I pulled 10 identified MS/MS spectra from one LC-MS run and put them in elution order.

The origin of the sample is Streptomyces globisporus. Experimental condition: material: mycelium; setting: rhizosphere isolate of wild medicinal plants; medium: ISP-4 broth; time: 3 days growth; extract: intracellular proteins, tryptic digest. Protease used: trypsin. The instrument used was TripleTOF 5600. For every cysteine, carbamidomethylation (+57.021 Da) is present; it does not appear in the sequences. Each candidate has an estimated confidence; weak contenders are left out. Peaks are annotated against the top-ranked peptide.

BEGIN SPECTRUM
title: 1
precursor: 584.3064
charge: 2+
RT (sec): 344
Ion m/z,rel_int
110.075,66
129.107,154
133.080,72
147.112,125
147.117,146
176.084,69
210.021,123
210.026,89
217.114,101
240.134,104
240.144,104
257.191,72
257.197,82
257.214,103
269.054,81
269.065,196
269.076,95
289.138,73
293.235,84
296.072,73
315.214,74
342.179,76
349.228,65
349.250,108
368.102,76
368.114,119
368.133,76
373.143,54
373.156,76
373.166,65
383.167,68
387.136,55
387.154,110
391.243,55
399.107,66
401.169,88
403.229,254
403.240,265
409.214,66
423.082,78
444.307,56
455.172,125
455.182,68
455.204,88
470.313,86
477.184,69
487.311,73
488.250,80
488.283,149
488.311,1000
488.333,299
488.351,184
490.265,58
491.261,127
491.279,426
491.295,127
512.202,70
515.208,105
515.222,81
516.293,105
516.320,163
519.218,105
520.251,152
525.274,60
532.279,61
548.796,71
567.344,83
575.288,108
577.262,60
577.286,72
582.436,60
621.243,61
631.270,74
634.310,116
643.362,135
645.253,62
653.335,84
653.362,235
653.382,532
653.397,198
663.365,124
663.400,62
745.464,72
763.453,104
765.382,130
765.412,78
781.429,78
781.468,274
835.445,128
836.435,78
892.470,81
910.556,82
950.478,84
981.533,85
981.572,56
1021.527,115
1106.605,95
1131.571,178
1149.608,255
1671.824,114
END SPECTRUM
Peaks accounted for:
  147.11 y1 +K
  403.23 y5
  516.32 y6 +I
  653.38 y7 +H
  781.47 y8 +K
  391.24 y8^2
  981.53 y10 +AE
  491.28 y10^2
  548.80 y11^2 +D
  387.15 b4
  765.38 b7 +KHI
  836.44 b8 +A
  950.48 b10 +GG
  1021.53 b11 +A
  634.31 b6-H2O
  110.08 immonium H
Possible identities: {"ADAEKHIAGGAK": "confident"}
Elemental formula: C49H82N16O17
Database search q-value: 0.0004

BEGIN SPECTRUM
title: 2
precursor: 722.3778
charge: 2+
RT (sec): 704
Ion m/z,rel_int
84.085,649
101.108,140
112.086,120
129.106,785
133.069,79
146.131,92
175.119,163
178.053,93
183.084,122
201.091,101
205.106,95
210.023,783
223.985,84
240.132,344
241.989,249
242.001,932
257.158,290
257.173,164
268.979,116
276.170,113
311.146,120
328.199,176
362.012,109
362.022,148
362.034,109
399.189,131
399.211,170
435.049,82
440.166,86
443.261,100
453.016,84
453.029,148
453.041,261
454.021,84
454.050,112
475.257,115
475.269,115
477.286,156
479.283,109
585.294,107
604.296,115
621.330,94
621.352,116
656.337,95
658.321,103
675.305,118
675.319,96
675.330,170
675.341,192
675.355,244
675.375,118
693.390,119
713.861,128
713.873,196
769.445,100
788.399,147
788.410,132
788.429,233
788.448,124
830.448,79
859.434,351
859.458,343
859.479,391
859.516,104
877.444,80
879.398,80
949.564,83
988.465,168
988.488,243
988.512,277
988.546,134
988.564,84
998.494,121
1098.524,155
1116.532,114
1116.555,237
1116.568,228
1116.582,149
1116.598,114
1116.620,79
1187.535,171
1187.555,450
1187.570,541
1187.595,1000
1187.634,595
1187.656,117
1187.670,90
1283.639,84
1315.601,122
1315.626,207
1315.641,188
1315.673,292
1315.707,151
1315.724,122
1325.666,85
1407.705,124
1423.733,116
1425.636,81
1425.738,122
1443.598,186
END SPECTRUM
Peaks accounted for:
  175.12 y1 +R
  276.17 y2 +T
  475.26 y4 +QA
  604.30 y5 +E
  675.34 y6 +A
  788.43 y7 +I
  859.46 y8 +A
  988.51 y9 +E
  1116.57 y10 +Q
  1187.60 y11 +A
  1315.67 y12 +Q
  658.32 y12^2
  257.16 b2 +KQ
  328.20 b3 +A
  585.29 b5 +QE
  656.34 b6 +A
  240.13 b2-NH3
  101.11 a1
  713.87 p-NH3^2
  112.09 immonium R-NH3
Possible identities: {"KQAQEAIAEQATR": "confident"}
Elemental formula: C59H102N20O22
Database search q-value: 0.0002
Protein match: Small ribosomal subunit protein uS2 (rpsB, A0ABN8UUG4)

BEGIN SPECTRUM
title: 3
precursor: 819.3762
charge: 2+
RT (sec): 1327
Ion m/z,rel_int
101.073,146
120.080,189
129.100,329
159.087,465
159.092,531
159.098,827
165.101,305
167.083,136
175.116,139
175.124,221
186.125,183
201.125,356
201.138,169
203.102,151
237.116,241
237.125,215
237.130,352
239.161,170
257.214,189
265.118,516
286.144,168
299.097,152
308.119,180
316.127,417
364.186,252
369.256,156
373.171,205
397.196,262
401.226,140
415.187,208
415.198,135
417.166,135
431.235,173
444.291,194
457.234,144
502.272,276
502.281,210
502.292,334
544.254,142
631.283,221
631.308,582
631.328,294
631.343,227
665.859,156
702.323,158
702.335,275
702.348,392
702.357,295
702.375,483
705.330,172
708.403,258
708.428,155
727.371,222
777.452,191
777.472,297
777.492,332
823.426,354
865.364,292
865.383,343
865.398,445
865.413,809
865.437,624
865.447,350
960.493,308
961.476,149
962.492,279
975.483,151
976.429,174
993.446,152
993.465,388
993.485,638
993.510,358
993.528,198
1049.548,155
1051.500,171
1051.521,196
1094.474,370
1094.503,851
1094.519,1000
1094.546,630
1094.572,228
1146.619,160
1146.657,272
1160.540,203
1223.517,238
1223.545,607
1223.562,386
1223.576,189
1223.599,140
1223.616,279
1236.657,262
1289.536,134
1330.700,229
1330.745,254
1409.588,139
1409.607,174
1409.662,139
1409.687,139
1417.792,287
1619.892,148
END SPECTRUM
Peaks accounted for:
  175.12 y1 +R
  431.24 y3 +QQ
  502.27 y4 +A
  631.31 y5 +E
  702.36 y6 +A
  865.41 y7 +Y
  993.47 y8 +Q
  1094.52 y9 +T
  1223.56 y10 +E
  1409.66 y11 +W
  705.33 y11^2
  415.20 b3 +EVW
  975.48 y8-H2O
  976.43 y8-NH3
  201.13 a2
  159.09 immonium W
Possible identities: {"EVWETQYAEAQQR": "confident"}
Elemental formula: C71H104N20O25
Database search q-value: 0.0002

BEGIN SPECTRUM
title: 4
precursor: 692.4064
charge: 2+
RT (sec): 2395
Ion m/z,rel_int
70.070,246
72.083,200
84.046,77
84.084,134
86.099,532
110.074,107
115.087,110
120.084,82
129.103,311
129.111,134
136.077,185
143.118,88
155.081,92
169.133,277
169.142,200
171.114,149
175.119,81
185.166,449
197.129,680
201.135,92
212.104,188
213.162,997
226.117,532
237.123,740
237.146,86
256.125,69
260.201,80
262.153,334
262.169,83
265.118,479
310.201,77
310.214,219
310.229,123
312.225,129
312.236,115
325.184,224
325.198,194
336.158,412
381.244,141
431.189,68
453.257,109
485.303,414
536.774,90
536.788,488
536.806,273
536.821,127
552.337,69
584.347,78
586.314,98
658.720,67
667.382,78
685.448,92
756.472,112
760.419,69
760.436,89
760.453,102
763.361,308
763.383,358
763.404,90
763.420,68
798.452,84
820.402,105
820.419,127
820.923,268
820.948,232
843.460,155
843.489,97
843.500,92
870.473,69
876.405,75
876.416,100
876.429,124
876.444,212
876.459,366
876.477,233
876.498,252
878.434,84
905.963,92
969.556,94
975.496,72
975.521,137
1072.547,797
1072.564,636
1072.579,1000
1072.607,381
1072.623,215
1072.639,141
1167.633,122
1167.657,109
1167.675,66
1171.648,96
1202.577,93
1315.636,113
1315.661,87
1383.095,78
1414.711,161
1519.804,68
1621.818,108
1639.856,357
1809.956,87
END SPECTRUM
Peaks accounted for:
  175.12 y1 +R
  262.15 y2 +S
  763.38 y7
  876.46 y8 +I
  975.52 y9 +V
  1072.58 y10 +P
  536.79 y10^2
  1171.65 y11 +V
  213.16 b2 +VL
  312.23 b3 +V
  431.19 y4-NH3
  185.17 a2
  310.21 int(LVP)
  72.08 immonium V
  86.10 immonium L/I
Possible identities: {"VLVPVIAPFADSR": "confident"}
Elemental formula: C65H106N16O17
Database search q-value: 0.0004
Protein match: Adenylyl-sulfate kinase (cysC, A0A2U8NJD4)

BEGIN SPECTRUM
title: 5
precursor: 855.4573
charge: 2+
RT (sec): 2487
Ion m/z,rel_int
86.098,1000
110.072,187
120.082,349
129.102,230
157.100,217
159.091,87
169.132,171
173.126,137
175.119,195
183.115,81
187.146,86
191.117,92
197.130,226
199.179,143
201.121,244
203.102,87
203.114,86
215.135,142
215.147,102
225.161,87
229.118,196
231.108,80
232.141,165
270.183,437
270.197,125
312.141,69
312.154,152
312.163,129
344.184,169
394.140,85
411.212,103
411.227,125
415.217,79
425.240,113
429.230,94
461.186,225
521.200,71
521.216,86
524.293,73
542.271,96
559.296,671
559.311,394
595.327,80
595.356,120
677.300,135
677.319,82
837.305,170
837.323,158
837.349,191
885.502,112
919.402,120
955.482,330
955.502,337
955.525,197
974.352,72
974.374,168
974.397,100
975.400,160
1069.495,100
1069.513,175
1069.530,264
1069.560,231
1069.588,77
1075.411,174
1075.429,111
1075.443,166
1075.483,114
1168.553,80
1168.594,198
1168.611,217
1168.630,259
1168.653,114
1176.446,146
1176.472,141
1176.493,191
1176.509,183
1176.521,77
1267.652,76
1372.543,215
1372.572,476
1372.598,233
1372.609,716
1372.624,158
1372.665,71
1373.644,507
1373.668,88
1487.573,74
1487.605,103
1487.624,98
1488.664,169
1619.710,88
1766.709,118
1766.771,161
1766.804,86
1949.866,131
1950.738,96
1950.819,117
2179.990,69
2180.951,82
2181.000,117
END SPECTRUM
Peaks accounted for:
  175.12 y1 +R
  559.30 y4 +PTW
  955.50 y8
  1069.53 y9 +N
  1168.61 y10 +V
  229.12 b2 +ID
  542.27 y4-NH3
  425.24 b4-H2O
  201.12 a2
  86.10 immonium L/I
  159.09 immonium W
Possible identities: {"IDLTVVNPLADPTWR": "fairly confident"}
Elemental formula: C78H124N20O23
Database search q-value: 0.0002
Probably co-isolated: GVIITELAFMDPVTTHCGVCEGR, 3+, precursor 854.74. Ions: y2 232.14, b3 270.18, y4 521.22, y6 677.30, y8 974.40, y9 1075.44, y10 1176.49, y12 1372.61, y17 1949.87

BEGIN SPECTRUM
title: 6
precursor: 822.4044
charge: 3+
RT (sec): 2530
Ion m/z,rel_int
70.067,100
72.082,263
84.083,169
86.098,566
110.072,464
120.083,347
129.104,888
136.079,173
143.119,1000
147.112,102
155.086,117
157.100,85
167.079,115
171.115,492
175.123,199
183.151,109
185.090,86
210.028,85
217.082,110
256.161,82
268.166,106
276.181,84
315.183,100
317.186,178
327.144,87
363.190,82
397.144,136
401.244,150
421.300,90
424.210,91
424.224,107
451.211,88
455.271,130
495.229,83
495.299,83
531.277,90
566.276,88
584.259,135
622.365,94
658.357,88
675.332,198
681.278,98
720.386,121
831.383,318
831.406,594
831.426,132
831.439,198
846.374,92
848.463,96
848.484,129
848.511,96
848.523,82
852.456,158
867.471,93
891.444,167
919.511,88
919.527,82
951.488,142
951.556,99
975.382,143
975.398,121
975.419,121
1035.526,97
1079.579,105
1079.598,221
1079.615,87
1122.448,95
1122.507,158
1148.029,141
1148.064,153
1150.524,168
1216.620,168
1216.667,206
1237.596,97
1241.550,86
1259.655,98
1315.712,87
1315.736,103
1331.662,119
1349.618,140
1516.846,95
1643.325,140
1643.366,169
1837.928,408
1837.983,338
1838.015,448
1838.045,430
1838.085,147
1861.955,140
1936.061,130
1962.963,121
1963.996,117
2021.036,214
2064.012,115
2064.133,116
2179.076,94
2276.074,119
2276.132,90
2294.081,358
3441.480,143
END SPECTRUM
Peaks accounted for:
  147.11 y1 +K
  424.22 y3 +NY
  831.41 y6 +PYF
  1259.66 y10
  1964.00 y16
  1148.06 y19^2 +DDT
  171.12 b2 +AV
  129.10 y1-H2O
  143.12 a2
  70.07 immonium P
  72.08 immonium V
  86.10 immonium L/I
  120.08 immonium F
Possible identities: {"AVDDTTFTIELSNKVPYFNYK": "fairly confident"}
Elemental formula: C114H169N25O36
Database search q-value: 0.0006
Protein match: ABC transporter, substrate-binding protein (Cluster 5, nickel/peptides/opines) (SGL43_06766, A0ABM9H7S0)

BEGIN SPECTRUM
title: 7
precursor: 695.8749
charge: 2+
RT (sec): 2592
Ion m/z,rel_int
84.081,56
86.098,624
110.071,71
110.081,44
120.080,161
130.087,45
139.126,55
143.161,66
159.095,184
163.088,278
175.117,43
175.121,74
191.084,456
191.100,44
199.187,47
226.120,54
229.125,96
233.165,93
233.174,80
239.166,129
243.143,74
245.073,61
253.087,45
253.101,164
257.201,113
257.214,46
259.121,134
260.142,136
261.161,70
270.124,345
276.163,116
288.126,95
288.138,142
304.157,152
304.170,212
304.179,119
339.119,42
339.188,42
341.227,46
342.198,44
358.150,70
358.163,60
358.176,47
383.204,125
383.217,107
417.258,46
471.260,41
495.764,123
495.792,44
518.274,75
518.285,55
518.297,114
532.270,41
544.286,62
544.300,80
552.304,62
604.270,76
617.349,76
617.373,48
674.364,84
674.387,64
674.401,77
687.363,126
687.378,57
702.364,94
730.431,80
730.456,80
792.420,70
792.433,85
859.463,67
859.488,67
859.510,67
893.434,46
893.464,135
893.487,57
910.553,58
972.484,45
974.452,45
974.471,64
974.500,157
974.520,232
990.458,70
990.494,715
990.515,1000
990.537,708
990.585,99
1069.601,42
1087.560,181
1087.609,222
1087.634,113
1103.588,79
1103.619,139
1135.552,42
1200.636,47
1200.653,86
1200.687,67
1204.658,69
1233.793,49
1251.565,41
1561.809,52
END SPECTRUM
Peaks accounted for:
  175.12 y1 +R
  792.42 y6
  893.46 y7 +T
  990.52 y8 +P
  495.76 y8^2
  1103.62 y9 +I
  552.30 y9^2
  1204.66 y10 +T
  288.14 b2 +WT
  270.12 b2-H2O
  383.20 b3-H2O
  260.14 a2
  687.36 p-NH3^2
  342.20 int(EVL)
  86.10 immonium L/I
  120.08 immonium F
Possible identities: {"WTIPTFEEVLR": "confident"}
Elemental formula: C66H99N15O18
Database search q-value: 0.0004
Protein match: glycerophosphodiester phosphodiesterase (SGL43_04310, A0ABN8V8Z8)

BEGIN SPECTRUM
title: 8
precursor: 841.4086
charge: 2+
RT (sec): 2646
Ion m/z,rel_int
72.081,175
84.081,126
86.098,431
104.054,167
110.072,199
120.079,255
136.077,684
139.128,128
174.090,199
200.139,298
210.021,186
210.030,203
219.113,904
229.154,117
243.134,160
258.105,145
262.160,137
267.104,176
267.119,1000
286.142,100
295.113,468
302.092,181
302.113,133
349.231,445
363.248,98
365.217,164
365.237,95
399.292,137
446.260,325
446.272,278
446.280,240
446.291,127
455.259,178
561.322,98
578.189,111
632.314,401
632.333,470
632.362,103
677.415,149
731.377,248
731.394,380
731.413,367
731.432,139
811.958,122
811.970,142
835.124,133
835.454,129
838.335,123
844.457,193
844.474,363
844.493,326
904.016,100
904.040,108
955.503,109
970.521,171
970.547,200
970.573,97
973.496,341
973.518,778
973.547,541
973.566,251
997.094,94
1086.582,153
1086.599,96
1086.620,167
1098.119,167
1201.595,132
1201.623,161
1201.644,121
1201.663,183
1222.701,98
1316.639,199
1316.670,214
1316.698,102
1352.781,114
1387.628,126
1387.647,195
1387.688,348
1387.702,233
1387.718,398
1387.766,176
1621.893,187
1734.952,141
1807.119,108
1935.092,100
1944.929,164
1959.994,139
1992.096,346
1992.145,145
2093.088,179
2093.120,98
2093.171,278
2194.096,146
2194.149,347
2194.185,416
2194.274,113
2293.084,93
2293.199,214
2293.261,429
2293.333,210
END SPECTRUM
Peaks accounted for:
  446.27 y4
  632.33 y6 +AD
  731.41 y7 +V
  844.49 y8 +L
  973.52 y9 +E
  1086.62 y10 +I
  1201.64 y11 +D
  1316.67 y12 +D
  1387.70 y13 +A
  295.11 b2 +YM
  838.34 b7
  955.50 y9-H2O
  578.19 b5-H2O
  267.12 a2
  286.14 int(VAD)
  72.08 immonium V
  86.10 immonium L/I
  104.05 immonium M
  136.08 immonium Y
Possible identities: {"YMADDIELVADALSR": "confident"}
Elemental formula: C72H116N18O26S
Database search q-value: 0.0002
Protein match: MIO-dependent tyrosine 2,3-aminomutase (Q8GMG0)

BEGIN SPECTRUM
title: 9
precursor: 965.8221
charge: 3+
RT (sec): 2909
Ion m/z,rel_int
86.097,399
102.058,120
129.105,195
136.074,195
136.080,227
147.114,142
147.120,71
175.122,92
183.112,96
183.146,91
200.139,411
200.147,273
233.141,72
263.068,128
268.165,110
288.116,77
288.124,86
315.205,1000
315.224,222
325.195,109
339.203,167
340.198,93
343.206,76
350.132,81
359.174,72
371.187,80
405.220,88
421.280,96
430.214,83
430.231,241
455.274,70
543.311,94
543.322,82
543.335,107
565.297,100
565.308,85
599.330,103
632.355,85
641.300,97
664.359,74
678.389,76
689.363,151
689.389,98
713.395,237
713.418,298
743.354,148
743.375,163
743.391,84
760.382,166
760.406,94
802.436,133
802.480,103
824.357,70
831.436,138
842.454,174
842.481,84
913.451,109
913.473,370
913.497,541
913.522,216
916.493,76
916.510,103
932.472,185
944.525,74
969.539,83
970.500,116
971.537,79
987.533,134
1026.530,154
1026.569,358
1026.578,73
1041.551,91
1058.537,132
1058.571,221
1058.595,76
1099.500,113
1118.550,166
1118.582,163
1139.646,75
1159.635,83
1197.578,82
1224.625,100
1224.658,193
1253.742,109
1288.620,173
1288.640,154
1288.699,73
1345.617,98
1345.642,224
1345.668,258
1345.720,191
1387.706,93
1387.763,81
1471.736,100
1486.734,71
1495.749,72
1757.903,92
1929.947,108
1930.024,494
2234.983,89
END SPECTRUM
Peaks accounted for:
  147.11 y1 +K
  315.21 y3 +PA
  430.23 y4 +D
  543.31 y5 +L
  713.42 y7 +GI
  842.45 y8 +E
  913.50 y9 +A
  1026.58 y10 +I
  1288.64 y12 +DM(ox)
  1387.71 y13 +V
  632.36 b6
  689.36 b7 +G
  916.49 b9 +LN
  987.53 b10 +A
  1058.57 b11 +A
  1159.64 b12 +T
  1345.67 b14 +GE
  969.54 b10-H2O
  970.50 b10-NH3
  1041.55 b11-NH3
  1224.63 b24-H2O^2
  200.14 a2
  268.17 int(PIG)
  288.12 int(TGE)
  350.13 int(GEY)
  405.22 int(PIGH)
  86.10 immonium L/I
  136.07 immonium Y
Possible identities: {"NLPIGHGLNAATGEYVDM(ox)IAEGILDPAK": "confident"}
Elemental formula: C127H203N33O42S
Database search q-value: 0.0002
Protein match: Chaperonin GroEL (groL, A0A423V5M7)

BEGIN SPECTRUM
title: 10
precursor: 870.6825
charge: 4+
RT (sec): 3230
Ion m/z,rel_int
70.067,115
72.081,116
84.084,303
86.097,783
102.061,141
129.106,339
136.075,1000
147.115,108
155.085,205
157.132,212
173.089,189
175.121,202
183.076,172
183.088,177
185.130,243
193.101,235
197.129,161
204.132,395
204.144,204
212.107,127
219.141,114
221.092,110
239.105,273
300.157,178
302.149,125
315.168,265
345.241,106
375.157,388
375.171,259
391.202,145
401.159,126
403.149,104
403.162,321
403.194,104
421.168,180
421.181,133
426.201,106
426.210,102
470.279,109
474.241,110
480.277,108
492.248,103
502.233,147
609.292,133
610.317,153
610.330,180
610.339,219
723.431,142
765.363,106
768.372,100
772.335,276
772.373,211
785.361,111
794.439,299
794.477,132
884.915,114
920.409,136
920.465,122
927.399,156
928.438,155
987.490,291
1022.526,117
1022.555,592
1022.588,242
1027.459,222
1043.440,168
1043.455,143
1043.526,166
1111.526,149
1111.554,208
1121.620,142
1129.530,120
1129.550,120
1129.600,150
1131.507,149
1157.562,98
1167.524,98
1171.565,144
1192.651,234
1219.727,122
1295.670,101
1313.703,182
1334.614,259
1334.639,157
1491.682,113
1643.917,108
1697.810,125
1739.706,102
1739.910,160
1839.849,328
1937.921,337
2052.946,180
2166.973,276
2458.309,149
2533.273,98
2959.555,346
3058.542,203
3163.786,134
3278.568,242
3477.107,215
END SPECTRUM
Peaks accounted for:
  147.12 y1 +K
  204.13 y2 +G
  609.29 y5 +EFE
  928.44 y8 +GVY
  1043.46 y9 +D
  1171.57 y10 +K
  1334.61 y11 +Y
  884.92 y15^2
  1839.85 y16 +A
  920.41 y16^2
  1027.46 y18^2 +DV
  987.49 y27^3
  421.17 b4
  1129.55 b11
  1313.70 b13 +LA
  315.17 y3-H2O
  183.08 b2-H2O
  403.16 b4-H2O
  502.23 b5-H2O
  1111.55 b11-H2O
  1295.67 b13-H2O
  173.09 a2
  426.21 int(PGRD)
  610.33 int(PGRDIA)
  70.07 immonium P
  72.08 immonium V
  86.10 immonium L/I
  136.08 immonium Y
Possible identities: {"EAGYVPGRDIALALDVAASEFYKDGVYEFEGK": "fairly confident"}
Elemental formula: C159H235N37O51
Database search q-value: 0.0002
Protein match: Enolase (eno, A0A423V6L4)